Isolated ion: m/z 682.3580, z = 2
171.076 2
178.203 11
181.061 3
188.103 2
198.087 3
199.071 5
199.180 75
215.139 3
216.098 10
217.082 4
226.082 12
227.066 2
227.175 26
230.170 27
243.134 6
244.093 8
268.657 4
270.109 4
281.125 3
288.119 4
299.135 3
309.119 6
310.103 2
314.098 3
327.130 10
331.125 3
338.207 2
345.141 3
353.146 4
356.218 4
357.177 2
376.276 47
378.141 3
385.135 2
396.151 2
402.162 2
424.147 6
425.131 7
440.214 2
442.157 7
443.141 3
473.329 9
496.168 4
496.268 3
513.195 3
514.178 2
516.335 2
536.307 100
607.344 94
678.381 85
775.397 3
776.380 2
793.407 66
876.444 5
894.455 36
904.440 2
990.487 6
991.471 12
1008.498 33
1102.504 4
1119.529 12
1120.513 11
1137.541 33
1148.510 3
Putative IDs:
- LIENTDAAC(cam)K(tmt) (prob. 99%)
Chemical formula: C54[13C]4H99N14[15N]O20S; Calculated mass: 1362.7016 Da; Error: -0.1 ppm; Intensity explained: 88%; Bonds covered: 8 of 9; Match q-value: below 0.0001; Species: Mus musculus; Neutral mass: 1362.701 Da; Order not shown by the fragments: none
Peaks accounted for:
y1 376.276
y2 536.307
y3 607.344
y4 678.381
y5 793.407
y6 894.455
y7 1008.498
y8 1137.541
b2 227.175
b3 356.218
y5-18 775.397
y5-17 776.380
y6-18 876.444
y7-18 990.487
y7-17 991.471
y8-18 1119.529
y8-17 1120.513
b3-18 338.207
a2 199.180
NT-28 internal 188.103
NT-18 internal 198.087
TD-18 internal 199.071
IE-28 internal 215.139
NT internal 216.098
TD internal 217.082
EN-18 internal 226.082
IE internal 243.134
EN internal 244.093
TDA-18 internal 270.109
TDA internal 288.119
ENT-18 internal 327.130
NTD internal 331.125
ENT internal 345.141
IEN internal 357.177
NTDA internal 402.162
cleaved tag 230.170

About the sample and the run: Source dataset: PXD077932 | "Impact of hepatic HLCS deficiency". Sampled organism(s): Mus musculus. Sample details: run type: fraction series; material: liver; genotype: Hlcs floxed; time: 24 h fasted; tmt mix: eGFP-injected control and iCre-injected Hlcs liver knockout; fraction: 24. Digestion protease: trypsin. Recorded with HCD fragmentation (instrument: Orbitrap Fusion Lumos).